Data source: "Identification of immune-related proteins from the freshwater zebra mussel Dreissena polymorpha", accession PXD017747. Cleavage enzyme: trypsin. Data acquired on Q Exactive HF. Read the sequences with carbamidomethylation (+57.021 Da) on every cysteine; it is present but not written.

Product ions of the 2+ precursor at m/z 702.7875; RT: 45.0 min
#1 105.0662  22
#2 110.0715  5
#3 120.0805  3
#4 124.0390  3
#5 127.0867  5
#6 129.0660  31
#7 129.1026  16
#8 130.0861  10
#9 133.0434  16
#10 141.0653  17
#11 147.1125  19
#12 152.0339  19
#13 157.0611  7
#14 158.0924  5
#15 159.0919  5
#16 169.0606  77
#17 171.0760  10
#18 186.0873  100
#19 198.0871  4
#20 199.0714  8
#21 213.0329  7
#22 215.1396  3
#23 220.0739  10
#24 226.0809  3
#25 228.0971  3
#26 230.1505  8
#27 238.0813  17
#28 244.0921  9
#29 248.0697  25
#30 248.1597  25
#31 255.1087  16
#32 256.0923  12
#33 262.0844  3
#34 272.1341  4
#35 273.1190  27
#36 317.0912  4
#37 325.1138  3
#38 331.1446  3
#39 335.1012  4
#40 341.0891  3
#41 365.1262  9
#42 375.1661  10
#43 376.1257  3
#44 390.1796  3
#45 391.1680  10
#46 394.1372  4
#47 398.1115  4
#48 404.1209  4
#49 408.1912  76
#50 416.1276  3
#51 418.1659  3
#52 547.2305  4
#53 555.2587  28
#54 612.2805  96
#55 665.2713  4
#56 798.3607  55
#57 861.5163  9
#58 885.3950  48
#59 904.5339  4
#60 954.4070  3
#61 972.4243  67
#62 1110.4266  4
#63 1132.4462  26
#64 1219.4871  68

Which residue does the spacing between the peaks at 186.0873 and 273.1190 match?
It works out to 87.0317, which fits serine (S) (residue mass 87.0320).

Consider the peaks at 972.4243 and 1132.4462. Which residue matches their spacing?
Taking the difference yields 160.0219, in agreement with cysteine (C) with carbamidomethylation, residue mass 160.0306.

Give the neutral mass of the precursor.
(m/z − 1.00728) × 2 = 1403.560 Da.

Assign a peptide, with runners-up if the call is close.
GQSCSSWGFCTK (very high, 99%)

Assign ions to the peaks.
b2 186.0873, y5 612.2805, b2-NH3 169.0606, y3 408.1912, y10 1219.4871, y8 972.4243, y6 798.3607, y7 885.3950, y4 555.2587, b3 273.1190, y9 1132.4462, y2 248.1597, internal-SC 248.0697, y1 147.1125, imm(C(cam)) 133.0434, y1-H2O 129.1026, b3-H2O 255.1087, b3-NH3 256.0923, internal-SC-CO 220.0739, y3-NH3 391.1680, y1-NH3 130.0861, internal-GFC 365.1262, y2-H2O 230.1505, imm(W) 159.0919, a2 158.0924, internal-SCS 335.1012, internal-SCS-H2O 317.0912, y11-H2O++ 665.2713, imm(F) 120.0805, b4-NH3 416.1276, y8-H2O 954.4070, internal-QSC 376.1257, y3-H2O 390.1796, internal-CT 262.0844

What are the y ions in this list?
y1, y2, y3, y4, y5, y6, y7, y8, y9 and y10.

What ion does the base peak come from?
Ion b2 is the peak at m/z 186.0873: the first 2 residues (GQ), charge 1+.